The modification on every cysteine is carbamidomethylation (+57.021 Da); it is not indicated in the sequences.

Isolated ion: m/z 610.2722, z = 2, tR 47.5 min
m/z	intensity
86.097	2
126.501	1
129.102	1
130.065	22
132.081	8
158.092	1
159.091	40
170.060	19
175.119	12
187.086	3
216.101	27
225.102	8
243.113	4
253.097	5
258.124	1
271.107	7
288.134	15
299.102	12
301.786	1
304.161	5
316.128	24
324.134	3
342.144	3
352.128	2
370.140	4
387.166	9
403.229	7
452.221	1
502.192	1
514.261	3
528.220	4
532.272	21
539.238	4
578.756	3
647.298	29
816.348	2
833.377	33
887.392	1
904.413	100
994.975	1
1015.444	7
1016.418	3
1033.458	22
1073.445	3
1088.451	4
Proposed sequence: WEAWDEVER - 0.99
Chemical formula: C55H74N14O18 | Error: -0.6 ppm | Bonds covered: 8 of 8 | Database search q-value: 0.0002 | Protein match: Glycosyltransferase family 8 protein (SMACR_06656, A0A8S8ZWB6) | Residues: 277-285 | Observed mass: 1218.530 Da | Cleavage: one end was not made by the enzyme
Assignments: 158.09 (y1-NH3); 159.09 (immonium W); 175.12 (y1); 258.12 (y4-NH3^2); 288.13 (a2); 304.16 (y2); 316.13 (b2); 387.17 (b3); 403.23 (y3); 502.19 (EAWD internal); 514.26 (y4-H2O); 532.27 (y4); 647.30 (y5); 816.35 (y6-NH3); 833.38 (y6); 887.39 (y7-NH3); 904.41 (y7); 1015.44 (y8-H2O); 1033.46 (y8)

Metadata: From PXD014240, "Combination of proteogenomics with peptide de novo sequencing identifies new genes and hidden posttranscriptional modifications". The sample was prepared from Sordaria macrospora. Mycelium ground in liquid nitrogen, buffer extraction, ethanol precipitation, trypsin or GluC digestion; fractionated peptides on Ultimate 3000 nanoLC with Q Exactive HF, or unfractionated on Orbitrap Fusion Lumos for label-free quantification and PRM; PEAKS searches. Sample details: strain: R19027 (wild type); genotype: wild type; genome: PRJNA391581; material: mycelium; time: 7 days; medium: BMM liquid medium; method: trypsin digestion, pH 8. Cleaved with trypsin.